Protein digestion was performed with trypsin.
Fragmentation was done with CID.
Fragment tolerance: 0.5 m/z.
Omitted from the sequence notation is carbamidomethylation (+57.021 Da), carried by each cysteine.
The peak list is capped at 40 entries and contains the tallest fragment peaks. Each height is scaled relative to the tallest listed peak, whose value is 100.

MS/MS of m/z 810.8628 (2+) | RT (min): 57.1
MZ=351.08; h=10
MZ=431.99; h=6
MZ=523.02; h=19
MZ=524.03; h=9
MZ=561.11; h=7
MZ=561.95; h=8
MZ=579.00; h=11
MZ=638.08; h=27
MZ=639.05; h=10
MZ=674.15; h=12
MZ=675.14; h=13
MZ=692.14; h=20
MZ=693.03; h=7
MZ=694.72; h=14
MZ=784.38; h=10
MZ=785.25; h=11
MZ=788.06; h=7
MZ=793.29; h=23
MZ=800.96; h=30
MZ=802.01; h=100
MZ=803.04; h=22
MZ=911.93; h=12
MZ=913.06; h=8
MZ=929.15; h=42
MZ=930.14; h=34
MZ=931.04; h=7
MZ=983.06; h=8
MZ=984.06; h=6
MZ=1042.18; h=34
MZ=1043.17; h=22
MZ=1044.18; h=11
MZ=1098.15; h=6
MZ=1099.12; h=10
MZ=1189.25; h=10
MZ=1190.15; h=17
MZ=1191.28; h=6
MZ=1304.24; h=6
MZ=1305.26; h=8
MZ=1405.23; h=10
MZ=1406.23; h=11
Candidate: TNTDFLQYN[+0.9840]GDGFK, 95%
Modifications: deamidation on N9; Molecular formula: C72H101N17O26; Monoisotopic mass: 1619.7104 Da; Bond coverage: 9 of 13; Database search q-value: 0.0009
Marked peaks:
precursor-H2O^2: 802.01
y8: 929.15
y9: 1042.18
y7: 800.96
y6: 638.08
y9 13C: 1043.17
b6: 692.14
y5: 523.02
b6-NH3: 675.14
b6-H2O: 674.15
b5: 579.00
y12 13C: 1406.23
y6 13C: 639.05
y3: 351.08
y12: 1405.23
y10: 1189.25
b5-NH3: 561.95
b8: 983.06
b6 13C: 693.03
b5-H2O: 561.11
y11: 1304.24
b4: 431.99
b9: 1098.15